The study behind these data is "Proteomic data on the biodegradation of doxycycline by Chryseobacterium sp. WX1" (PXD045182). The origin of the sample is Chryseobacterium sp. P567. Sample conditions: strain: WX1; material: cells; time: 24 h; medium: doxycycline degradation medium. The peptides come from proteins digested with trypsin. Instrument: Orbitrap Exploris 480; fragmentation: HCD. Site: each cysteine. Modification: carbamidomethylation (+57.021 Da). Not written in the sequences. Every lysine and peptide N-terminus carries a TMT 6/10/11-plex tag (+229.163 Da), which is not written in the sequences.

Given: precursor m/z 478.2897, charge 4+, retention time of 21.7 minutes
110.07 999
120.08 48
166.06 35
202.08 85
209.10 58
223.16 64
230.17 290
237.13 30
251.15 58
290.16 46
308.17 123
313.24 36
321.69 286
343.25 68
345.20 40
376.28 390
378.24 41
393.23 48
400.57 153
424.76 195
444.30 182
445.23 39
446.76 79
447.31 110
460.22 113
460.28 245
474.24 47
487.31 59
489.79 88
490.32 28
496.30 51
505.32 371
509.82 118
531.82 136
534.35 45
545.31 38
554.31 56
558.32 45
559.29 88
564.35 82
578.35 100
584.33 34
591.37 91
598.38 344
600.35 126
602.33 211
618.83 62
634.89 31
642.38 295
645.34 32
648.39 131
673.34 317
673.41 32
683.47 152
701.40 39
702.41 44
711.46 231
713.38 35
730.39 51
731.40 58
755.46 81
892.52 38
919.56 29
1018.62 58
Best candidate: LTPGIHAVHIHEK (prob. 99%)
Theoretical neutral mass: 1909.1303 Da; Precursor error: -0.3 ppm; Bonds covered: 11 of 12; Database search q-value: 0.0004; Order not fixed by the main ion series: P3-G4
Ion assignments:
110.07 999 immonium H
120.08 48 unknown
166.06 35 unknown
202.08 85 unknown
209.10 58 internal HA
223.16 64 internal IH-CO
230.17 290 tag ion
237.13 30 internal VH
251.15 58 internal IH
290.16 46 unknown
308.17 123 internal GIH
313.24 36 unknown
321.69 286 y3++
343.25 68 b1
345.20 40 unknown
376.28 390 y1
378.24 41 y4++
393.23 48 unknown
400.57 153 y8+++
424.76 195 b6++
444.30 182 b2
445.23 39 internal HAVH
446.76 79 y5++
447.31 110 unknown
460.22 113 unknown
460.28 245 b7++
474.24 47 unknown
487.31 59 y2-H2O
489.79 88 unknown
490.32 28 unknown
496.30 51 y6++
505.32 371 y2
509.82 118 b8++
531.82 136 y7++
534.35 45 unknown
545.31 38 unknown
554.31 56 unknown
558.32 45 unknown
559.29 88 unknown
564.35 82 unknown
578.35 100 b9++
584.33 34 unknown
591.37 91 unknown
598.38 344 b4
600.35 126 y8++
602.33 211 unknown
618.83 62 unknown
634.89 31 b10++
642.38 295 y3
645.34 32 unknown
648.39 131 unknown
673.34 317 unknown
673.41 32 unknown
683.47 152 a5
701.40 39 unknown
702.41 44 unknown
711.46 231 b5
713.38 35 unknown
730.39 51 unknown
731.40 58 unknown
755.46 81 y4
892.52 38 y5
919.56 29 b7
1018.62 58 b8